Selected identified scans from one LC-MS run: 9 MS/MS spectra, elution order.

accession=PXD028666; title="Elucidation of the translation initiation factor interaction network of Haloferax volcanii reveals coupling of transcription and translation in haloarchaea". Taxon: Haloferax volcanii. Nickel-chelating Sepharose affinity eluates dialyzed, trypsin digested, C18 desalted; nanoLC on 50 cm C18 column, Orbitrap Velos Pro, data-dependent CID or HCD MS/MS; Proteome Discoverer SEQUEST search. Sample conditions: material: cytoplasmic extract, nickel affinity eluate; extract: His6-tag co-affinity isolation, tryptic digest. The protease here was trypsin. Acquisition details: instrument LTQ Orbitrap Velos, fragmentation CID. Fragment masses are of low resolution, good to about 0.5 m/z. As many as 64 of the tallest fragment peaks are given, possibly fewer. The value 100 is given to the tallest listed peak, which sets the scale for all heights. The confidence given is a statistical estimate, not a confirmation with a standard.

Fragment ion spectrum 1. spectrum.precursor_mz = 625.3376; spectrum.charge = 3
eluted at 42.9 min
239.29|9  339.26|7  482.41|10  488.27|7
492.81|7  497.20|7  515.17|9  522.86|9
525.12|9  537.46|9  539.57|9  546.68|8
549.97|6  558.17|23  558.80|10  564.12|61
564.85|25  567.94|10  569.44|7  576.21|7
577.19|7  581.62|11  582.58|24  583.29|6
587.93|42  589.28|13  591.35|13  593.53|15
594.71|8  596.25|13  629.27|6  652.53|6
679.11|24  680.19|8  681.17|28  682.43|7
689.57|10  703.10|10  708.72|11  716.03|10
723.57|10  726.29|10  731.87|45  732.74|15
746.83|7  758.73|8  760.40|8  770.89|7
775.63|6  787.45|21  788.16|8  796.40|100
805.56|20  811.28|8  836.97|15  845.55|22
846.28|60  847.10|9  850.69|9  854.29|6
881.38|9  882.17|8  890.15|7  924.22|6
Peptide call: LAVETGTLGIREHGAGHR - high
Peak identities: y5 (497.20); y12²⁺ (652.53); y14²⁺ +TG (731.87); y15²⁺ +E (796.40); y16²⁺ +V (845.55); y16³⁺ (564.12); y17²⁺ +A (881.38); y17³⁺ (587.93); b13²⁺ (689.57); b17²⁺ (850.69)

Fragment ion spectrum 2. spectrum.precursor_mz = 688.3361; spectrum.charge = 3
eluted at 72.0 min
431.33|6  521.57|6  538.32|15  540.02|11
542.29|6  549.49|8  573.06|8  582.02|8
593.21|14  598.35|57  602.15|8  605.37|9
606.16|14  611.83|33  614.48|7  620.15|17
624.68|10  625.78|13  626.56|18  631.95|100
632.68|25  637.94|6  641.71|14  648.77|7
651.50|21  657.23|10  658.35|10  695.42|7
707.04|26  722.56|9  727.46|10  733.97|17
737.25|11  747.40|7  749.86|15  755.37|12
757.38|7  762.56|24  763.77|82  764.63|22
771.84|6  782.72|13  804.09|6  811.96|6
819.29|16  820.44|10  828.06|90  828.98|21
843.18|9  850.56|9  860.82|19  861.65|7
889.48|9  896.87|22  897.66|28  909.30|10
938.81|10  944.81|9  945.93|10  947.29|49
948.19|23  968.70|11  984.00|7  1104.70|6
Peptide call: AVTHELMWNRGVEAMYR - very high
Peak identities: y10²⁺ (641.71); y11²⁺ +M (707.04); y12²⁺ +L (763.77); y13²⁺ +E (828.06); y14³⁺ +H (598.35); y15²⁺ +T (947.29); y15³⁺ (631.95); b5 (538.32); b6 +L (651.50); b10²⁺ (620.15); b13²⁺ +GVE (762.56); b16²⁺ +AMY (944.81)

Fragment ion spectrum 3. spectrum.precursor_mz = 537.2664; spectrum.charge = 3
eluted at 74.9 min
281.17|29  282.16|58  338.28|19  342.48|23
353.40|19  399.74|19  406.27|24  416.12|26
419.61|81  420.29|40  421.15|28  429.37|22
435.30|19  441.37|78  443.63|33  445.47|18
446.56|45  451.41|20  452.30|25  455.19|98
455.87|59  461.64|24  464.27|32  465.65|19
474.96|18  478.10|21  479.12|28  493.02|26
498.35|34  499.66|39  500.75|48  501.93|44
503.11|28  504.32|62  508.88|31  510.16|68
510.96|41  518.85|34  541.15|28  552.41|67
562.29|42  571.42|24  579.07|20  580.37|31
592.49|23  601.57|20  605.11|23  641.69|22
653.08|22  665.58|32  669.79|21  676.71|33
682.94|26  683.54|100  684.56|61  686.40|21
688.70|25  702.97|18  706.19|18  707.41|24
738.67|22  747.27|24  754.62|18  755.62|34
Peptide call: M[Oxidation]HTNALATAMTLYR - very high
Peak identities: y2 +YR (338.28); y3 +L (451.41); y4 +T (552.41); y5 +M (683.54); y6 +A (754.62); b5 (571.42); b7 +LA (755.62); b11²⁺ (580.37)

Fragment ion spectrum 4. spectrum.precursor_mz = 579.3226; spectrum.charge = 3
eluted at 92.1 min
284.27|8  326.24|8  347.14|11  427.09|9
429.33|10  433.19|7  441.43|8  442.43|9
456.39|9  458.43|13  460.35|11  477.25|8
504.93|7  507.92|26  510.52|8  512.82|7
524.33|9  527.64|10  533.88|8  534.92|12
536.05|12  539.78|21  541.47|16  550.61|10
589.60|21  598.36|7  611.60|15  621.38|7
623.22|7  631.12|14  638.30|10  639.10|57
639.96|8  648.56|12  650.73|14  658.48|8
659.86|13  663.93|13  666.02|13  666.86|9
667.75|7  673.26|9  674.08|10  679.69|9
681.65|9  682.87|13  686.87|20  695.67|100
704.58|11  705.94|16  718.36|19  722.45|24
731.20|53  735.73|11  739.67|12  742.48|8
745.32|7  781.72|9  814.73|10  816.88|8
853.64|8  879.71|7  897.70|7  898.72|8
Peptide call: TMRPTGSALVYVLATR - very high
Peak identities: y3 +ATR (347.14); y4 +L (460.35); y6 +YV (722.45); b9²⁺ (458.43); b10²⁺ +V (507.92); b11²⁺ +Y (589.60); b12²⁺ +V (639.10); b13²⁺ +L (695.67); b15²⁺ +AT (781.72); b14²⁺ or b7 (731.20)

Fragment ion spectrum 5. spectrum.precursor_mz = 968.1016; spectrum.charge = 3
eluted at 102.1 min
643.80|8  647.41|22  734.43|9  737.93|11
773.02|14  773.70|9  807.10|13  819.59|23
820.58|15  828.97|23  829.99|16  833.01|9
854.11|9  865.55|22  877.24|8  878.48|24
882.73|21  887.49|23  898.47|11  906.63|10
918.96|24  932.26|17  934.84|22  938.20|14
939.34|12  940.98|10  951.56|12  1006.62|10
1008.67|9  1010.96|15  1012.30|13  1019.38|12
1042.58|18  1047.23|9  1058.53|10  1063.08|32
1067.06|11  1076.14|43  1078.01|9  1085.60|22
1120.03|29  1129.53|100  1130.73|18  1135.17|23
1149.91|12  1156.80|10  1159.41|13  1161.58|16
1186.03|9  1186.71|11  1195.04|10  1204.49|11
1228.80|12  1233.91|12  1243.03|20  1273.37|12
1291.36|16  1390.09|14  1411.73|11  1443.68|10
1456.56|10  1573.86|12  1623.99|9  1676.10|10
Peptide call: SVDDAEAEAIRDSDVTVYTMSDIDER - high
Peak identities: y5 (647.41); y6 +S (734.43); y7 +M (865.55); y9 +YT (1129.53); y10 +V (1228.80); y16²⁺ (951.56); b14²⁺ (737.93); b15 +V (1573.86); b17²⁺ +TV (887.49); b22²⁺ (1186.03); y12-NH3 (1411.73); b20-H2O²⁺ (1076.14)

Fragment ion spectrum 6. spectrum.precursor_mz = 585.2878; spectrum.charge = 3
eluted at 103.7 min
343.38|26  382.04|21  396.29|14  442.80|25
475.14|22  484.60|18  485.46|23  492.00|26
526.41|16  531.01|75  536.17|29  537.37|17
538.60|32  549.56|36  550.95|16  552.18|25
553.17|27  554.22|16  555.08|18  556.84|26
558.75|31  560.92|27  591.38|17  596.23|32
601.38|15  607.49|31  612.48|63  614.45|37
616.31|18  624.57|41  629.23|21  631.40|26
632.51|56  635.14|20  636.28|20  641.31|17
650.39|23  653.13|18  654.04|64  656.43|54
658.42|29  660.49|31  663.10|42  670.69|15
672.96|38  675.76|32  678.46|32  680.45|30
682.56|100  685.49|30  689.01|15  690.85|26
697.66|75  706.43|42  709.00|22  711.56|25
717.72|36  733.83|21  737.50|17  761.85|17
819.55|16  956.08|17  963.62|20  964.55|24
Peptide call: M[Oxidation]LDLPVYDLM[Oxidation]TSPAR - high
Peak identities: y3 +PAR (343.38); y6 +M[Oxidation]TS (678.46); y7²⁺ +L (396.29); b6 (685.49); b8 +YD (963.62); b10²⁺ +LM[Oxidation] (612.48); b11²⁺ +T (663.10); b12²⁺ +S (706.43); b11-H2O²⁺ (654.04); b12-H2O²⁺ (697.66)

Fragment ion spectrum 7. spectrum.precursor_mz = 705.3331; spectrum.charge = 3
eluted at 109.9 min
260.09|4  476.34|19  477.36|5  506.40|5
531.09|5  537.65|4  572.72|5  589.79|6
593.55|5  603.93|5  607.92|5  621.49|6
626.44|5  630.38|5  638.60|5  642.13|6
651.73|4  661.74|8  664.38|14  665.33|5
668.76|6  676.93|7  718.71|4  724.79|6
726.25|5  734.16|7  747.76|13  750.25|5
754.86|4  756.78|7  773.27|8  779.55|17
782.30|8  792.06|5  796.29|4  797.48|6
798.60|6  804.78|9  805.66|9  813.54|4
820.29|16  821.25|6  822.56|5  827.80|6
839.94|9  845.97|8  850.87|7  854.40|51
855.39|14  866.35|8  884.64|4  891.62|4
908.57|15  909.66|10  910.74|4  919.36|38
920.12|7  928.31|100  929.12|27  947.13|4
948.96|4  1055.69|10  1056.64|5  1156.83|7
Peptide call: MKFVDLSHTFEDGMPGFR - very high
Peak identities: y4 (476.34); y6 +GM (664.38); y7 +D (779.55); y8 +E (908.57); y9 +F (1055.69); y10 +T (1156.83); y13²⁺ +LSH (747.76); y15²⁺ +VD (854.40); y16²⁺ +F (928.31); b4 (506.40); b5 +D (621.49); b10²⁺ (603.93); b12²⁺ +ED (726.25); b14²⁺ +GM (820.29); y16-H2O²⁺ (919.36); y14²⁺ or b7-NH3 (804.78); y4+i (477.36); y6+i (665.33); y8+i (909.66); y9+i (1056.64)

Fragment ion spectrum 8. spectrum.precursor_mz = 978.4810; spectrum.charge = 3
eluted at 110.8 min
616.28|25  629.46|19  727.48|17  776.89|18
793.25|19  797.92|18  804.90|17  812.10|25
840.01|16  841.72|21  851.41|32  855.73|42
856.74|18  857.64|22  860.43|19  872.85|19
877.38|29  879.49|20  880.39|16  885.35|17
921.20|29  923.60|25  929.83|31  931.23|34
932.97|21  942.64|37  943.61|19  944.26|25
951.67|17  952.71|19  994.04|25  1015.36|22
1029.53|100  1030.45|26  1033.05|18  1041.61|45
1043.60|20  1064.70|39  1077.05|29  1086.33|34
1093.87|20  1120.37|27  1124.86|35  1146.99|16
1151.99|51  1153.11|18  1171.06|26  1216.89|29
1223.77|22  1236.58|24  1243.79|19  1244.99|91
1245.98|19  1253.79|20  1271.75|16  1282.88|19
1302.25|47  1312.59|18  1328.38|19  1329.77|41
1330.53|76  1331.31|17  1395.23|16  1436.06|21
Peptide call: FKGLGEMNPDQLWDTTMNPENRVLK - high
Peak identities: y5 (629.46); y7 +PE (855.73); y18²⁺ (1086.33); y19²⁺ +M (1151.99); y21²⁺ +GE (1244.99); y23²⁺ +GL (1329.77); b8 (877.38); b12 (1330.53); b24³⁺ or y24³⁺ (929.83); y7+i (856.74)

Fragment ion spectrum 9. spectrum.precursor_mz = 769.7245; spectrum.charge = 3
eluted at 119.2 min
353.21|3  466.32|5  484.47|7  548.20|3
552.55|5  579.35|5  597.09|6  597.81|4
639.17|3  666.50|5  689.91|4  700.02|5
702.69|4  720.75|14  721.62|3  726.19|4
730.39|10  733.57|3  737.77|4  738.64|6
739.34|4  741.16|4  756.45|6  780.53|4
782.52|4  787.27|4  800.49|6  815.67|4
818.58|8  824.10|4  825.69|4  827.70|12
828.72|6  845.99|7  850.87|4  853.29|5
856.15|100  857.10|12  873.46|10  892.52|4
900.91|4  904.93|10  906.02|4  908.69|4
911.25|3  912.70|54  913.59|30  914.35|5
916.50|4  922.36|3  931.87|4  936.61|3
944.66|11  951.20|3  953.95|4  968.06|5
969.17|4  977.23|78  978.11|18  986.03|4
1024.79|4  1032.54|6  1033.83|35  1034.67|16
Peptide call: AGILEIGDVFVVNKADM[Oxidation]EGASR - high
Peak identities: y13²⁺ (720.75); y15²⁺ +DV (827.70); y16²⁺ +G (856.15); y17²⁺ +I (912.70); y18²⁺ +E (977.23); y19²⁺ +L (1033.83)